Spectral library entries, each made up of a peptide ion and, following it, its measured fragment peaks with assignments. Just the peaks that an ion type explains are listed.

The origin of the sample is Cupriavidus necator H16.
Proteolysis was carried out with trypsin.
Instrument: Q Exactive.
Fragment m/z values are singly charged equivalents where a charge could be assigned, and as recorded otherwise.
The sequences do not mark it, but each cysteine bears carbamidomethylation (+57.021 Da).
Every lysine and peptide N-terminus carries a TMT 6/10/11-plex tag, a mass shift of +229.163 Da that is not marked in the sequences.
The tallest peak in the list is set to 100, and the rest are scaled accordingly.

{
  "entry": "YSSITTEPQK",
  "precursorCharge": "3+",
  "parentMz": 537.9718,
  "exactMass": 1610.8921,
  "mzs": [101.07, 102.06, 136.08, 230.17, 376.28, 393.24, 480.27, 487.31, 504.34, 549.29, 567.30, 584.36, 601.39, 652.39, 680.38, 763.42, 781.43, 864.47],
  "intensities": [5, 18, 5, 60, 66, 10, 12, 14, 32, 14, 58, 10, 100, 12, 24, 17, 16, 13],
  "assignment": ["immonium Q", "immonium E", "immonium Y", "intact tag", "y_1", "b_1", "b_2", "y_2-NH3", "y_2", "b_3-H2O", "b_3", "y_3-NH3", "y_3", "a_4", "b_4", "b_5-H2O", "b_5", "b_6-H2O"]
}
Assignment confidence: very high, 99%